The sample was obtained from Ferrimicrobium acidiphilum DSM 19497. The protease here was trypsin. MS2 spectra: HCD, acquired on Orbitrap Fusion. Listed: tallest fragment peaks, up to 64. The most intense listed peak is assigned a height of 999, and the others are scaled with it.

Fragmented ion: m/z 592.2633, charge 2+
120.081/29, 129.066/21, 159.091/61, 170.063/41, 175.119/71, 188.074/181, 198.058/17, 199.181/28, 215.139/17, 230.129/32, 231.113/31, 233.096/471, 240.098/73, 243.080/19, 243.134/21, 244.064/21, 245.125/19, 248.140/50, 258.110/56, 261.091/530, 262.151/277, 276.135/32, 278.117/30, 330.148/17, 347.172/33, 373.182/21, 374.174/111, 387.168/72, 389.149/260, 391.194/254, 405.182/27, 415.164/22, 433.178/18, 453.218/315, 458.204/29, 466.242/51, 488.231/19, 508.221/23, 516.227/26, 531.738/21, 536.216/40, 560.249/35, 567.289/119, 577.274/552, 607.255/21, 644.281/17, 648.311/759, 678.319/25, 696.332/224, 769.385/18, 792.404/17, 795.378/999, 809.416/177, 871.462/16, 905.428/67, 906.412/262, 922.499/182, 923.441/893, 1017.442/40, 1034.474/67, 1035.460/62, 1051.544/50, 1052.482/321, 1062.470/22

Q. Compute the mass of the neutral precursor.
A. From (m/z − 1.00728) × 2 we get 1182.512 Da.

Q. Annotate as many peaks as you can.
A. 120.081 is imm F; 159.091 is imm W; 175.119 is y1; 233.096 is a2; 240.098 is internal EQ-18; 243.080 is b2-18; 245.125 is y2-17; 248.140 is internal QF-28; 258.110 is internal EQ; 261.091 is b2; 262.151 is y2; 276.135 is internal QF; 347.172 is internal QFA; 373.182 is y3-18; 387.168 is internal AWE; 389.149 is b3; 391.194 is y3; 453.218 is y7-18^2; 508.221 is a4; 536.216 is b4; 560.249 is y4-17; 577.274 is y4; 607.255 is b5; 648.311 is y5; 795.378 is y6; 905.428 is y7-18; 906.412 is y7-17; 923.441 is y7; 1034.474 is y8-18; 1035.460 is y8-17; 1052.482 is y8

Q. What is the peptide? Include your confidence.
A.
1) MEQFAWESR (99%)

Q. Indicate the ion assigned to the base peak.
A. m/z 795.378 is identified as y6, representing the last 6 residues (FAWESR), charge 1+.

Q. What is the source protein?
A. 1,4-dihydroxy-2-naphthoyl-CoA synthase (menB1, A0A0D8FU93), residues 1 to 9.

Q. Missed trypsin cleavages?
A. It has none.

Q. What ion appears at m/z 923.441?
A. The signal at m/z 923.441 corresponds to y7, namely the last 7 residues (QFAWESR), charge 1+.